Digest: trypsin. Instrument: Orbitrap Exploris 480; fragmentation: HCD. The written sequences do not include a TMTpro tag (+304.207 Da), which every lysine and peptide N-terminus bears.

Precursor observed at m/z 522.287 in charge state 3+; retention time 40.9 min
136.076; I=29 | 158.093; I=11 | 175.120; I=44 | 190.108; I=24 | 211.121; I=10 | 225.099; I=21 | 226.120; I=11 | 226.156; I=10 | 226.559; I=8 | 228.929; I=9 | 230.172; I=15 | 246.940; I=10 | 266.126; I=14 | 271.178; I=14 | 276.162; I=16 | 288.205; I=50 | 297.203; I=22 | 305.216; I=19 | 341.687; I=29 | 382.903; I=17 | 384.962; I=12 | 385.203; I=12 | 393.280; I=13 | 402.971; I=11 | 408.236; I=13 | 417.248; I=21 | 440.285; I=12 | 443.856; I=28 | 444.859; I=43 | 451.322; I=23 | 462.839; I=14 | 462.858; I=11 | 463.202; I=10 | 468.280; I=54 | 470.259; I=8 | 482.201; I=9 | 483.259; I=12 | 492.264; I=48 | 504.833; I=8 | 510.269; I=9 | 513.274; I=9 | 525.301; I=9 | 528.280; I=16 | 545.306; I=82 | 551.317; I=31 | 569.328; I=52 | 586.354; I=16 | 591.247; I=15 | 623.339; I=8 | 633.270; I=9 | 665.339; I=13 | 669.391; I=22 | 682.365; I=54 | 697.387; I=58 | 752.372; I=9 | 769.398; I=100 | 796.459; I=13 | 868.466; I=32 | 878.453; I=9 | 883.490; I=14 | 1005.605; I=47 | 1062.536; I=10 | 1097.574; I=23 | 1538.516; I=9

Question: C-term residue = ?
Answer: Arginine, i.e. R.

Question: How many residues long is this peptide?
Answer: 10 amino acid residues.

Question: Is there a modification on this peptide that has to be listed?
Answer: No modifications to list.

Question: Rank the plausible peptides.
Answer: YTQVSHQELR
Conf.: 0.99

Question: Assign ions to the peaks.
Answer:
136.076 immonium Y
158.093 y1-NH3
175.120 y1
225.099 internal SH
266.126 internal HQ
271.178 y2-NH3
288.205 y2
305.216 whole tag
341.687 y5++
385.203 y6++
417.248 y3
440.285 a1
468.280 b1
482.201 internal SHQE
528.280 y4-NH3
545.306 y4
551.317 b2-H2O
569.328 b2
665.339 y5-NH3
669.391 a3
682.365 y5
697.387 b3
752.372 y6-NH3
769.398 y6
796.459 b4
868.466 y7
883.490 b5
1097.574 y9

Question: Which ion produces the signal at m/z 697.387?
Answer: m/z 697.387 is assigned as b3, that is, the first 3 residues (YTQ), charge 1+.

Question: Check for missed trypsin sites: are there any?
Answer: Missed cleavages: none.

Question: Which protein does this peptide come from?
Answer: Glycerophosphodiester phosphodiesterase domain-containing protein 5 (Gdpd5, Q640M6), residues 433 to 442.

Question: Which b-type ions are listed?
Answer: b1, b2, b3, b4 and b5.